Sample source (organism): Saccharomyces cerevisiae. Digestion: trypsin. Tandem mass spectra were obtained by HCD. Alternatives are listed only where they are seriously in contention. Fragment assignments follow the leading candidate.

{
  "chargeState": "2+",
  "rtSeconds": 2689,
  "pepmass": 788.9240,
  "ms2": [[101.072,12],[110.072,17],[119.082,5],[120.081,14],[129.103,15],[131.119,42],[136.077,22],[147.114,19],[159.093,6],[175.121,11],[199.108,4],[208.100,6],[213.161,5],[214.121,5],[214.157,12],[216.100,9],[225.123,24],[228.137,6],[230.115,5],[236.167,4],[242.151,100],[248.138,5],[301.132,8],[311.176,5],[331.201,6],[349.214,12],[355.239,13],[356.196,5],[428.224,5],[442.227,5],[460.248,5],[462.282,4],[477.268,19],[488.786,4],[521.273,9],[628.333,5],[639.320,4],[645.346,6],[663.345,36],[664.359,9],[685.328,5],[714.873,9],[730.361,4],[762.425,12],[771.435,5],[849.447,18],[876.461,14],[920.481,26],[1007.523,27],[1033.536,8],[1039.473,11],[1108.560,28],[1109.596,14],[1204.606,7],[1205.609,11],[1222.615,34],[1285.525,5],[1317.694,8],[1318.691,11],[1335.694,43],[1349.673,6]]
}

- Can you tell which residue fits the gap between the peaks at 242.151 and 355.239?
  The residue matching the gap of 113.088 is leucine or isoleucine (L/I), residue mass 113.084.

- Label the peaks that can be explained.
  147.114	y1
349.214	y3
477.268	y4
663.345	y5
762.425	y6
849.447	y7
920.481	y8
1007.523	y9
1108.560	y10
1222.615	y11
1335.694	y12
242.151	b2
355.239	b3
129.103	y1-H2O
331.201	y3-H2O
460.248	y4-NH3
645.346	y5-H2O
1204.606	y11-H2O
1317.694	y12-H2O
225.123	b2-NH3
214.157	a2
216.100	NT internal
228.137	LN internal
230.115	QT internal
356.196	QLN internal
101.072	imm Q
159.093	imm W
1318.691	y12-H2O iso1

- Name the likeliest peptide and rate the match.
  IQLNTSASVWQTTK
Certainty: confident, 99%

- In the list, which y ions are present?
  y1, y3, y4, y5, y6, y7, y8, y9, y10, y11 and y12.

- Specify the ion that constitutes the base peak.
  The peak at m/z 242.151 is assigned to b2, which represents the first 2 residues (IQ), charge 1+.